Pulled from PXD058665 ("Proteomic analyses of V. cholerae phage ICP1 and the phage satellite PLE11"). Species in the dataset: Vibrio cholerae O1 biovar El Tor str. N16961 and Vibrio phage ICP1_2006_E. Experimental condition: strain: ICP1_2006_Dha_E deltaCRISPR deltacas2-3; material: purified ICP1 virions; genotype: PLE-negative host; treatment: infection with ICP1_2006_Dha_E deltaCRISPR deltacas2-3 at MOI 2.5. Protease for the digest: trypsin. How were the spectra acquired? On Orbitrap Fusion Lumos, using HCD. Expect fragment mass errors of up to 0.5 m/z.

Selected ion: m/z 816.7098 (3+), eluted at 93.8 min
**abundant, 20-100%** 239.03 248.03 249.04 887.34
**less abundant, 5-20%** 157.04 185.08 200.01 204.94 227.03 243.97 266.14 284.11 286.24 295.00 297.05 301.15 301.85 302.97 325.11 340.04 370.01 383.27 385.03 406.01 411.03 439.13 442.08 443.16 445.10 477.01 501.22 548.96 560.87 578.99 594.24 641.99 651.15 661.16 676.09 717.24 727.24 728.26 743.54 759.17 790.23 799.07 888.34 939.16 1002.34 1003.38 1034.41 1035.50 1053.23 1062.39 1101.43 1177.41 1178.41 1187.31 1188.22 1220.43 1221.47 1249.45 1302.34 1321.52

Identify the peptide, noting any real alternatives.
{"TM(+15.99)GEWHDQADNIFPELAAC(+57.02)VK": 0.99}

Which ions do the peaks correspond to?
239.03 -> y4^2, 249.04 -> b2, 406.01 -> y3, 477.01 -> y4, 501.22 -> b8^2, 594.24 -> b10^2, 651.15 -> b11^2, 661.16 -> y6, 790.23 -> y7, 887.34 -> y8, 1034.41 -> y9, 1187.31 -> b10

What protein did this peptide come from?
Conserved structural protein (ORF84, F1D1A6, Vibrio phage), residues 266 to 286.

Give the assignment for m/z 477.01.
It is y4 at m/z 477.01: the last 4 residues (ACVK), charge 1+.